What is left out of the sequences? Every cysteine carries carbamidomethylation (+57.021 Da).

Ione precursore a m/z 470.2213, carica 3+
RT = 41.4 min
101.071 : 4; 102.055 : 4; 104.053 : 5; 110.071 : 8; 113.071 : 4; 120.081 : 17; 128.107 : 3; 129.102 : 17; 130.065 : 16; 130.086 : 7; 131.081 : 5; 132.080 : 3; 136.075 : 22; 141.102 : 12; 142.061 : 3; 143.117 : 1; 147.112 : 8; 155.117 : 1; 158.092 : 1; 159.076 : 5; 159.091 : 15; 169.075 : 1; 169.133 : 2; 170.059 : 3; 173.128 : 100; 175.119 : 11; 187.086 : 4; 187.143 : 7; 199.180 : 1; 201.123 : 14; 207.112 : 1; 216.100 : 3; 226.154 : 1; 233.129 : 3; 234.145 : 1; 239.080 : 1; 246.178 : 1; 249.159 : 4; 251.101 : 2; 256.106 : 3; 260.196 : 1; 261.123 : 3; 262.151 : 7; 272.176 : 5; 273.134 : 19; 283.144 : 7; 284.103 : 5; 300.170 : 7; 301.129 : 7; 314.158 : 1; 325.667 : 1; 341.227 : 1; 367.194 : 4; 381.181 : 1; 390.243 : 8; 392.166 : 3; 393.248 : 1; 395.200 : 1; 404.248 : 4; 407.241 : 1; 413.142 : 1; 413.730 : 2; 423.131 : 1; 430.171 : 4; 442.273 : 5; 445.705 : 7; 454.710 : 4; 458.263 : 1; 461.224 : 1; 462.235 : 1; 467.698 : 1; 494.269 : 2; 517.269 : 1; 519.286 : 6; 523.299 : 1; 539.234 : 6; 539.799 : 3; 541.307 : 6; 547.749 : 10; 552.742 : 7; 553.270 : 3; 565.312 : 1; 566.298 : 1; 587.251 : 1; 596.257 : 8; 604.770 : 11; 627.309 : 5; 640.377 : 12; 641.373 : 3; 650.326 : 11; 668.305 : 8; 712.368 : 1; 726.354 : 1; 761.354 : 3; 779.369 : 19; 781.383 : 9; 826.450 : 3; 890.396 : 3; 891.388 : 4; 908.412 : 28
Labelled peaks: 102.055 immonium E, 104.053 immonium M, 158.092 y1-NH3, 159.091 immonium W, 173.128 a2, 175.119 y1, 201.123 b2, 262.151 y2, 273.134 NW-CO internal, 301.129 NW internal, 325.667 y5²⁺, 381.181 y6-H2O²⁺, 390.243 y3, 430.171 NWE internal, 445.705 y7-H2O²⁺, 454.710 y7²⁺, 519.286 y4, 539.234 y8-NH3²⁺, 547.749 y8²⁺, 596.257 y9-NH3²⁺, 604.770 y9²⁺, 650.326 y5, 761.354 y6-H2O, 779.369 y6, 890.396 y7-H2O, 891.388 y7-NH3, 908.412 y7
Possible sequences:
1. SLNWEEMEKSR (confidence 99%)
Mods: none; Calculated mass: 1407.6453 Da; Bond coverage: 9 of 10; Source protein: Proteasome assembly chaperone 2 (PSMG2, Q969U7); Position in protein: 157-167; Neutral mass: 1407.642 Da; Order taken from the database: S1-L2

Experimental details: Sampled organism(s): Homo sapiens. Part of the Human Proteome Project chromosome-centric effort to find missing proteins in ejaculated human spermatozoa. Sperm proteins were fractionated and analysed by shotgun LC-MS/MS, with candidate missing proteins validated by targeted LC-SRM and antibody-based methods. The sample: material: ejaculated spermatozoa. Protease for the digest: trypsin. Precursors were fragmented using HCD.